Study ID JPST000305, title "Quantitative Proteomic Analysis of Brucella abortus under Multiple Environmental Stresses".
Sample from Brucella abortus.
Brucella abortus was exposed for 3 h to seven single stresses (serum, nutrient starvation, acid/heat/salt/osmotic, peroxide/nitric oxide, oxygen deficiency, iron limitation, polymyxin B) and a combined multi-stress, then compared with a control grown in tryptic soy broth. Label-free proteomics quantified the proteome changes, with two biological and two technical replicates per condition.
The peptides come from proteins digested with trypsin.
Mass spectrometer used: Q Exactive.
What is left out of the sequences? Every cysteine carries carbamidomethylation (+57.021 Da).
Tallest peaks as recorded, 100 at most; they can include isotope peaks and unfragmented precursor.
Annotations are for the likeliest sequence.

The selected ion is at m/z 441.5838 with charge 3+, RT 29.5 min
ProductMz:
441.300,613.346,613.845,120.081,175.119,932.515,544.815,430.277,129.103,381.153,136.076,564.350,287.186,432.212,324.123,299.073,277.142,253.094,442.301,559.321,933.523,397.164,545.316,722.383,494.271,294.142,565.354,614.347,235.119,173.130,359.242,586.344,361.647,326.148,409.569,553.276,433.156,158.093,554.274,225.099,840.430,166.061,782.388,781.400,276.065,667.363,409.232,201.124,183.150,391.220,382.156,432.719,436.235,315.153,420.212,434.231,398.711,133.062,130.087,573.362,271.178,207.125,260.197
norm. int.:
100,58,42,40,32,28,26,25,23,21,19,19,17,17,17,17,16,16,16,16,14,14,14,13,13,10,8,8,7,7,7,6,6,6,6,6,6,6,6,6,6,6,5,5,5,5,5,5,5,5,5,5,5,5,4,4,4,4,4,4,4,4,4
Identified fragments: [(175.119, "y1"), (359.242, "y3"), (430.277, "y4"), (559.321, "y5"), (722.383, "y6"), (932.515, "y8"), (544.815, "y9++"), (613.346, "y10++"), (235.119, "b2"), (391.220, "b3"), (158.093, "y1-NH3"), (271.178, "y2-NH3"), (409.232, "y7-H2O++"), (207.125, "a2"), (136.076, "Imm-Y"), (545.316, "y9++ M+1"), (613.845, "y10++ M+1"), (614.347, "y10++ M+2"), (933.523, "y8 M+1")]
Top candidate: PHRPIYEAALR
Chance of being right: 99%
Modifications: none | Elemental formula: C60H95N19O15 | Monoisotopic mass: 1321.7255 Da | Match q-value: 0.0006 | From protein: Hydrolase, haloacid dehalogenase-like family (BruAb2_0194, Q579P6) | Species: Brucella abortus | Neutral mass: 1321.730 Da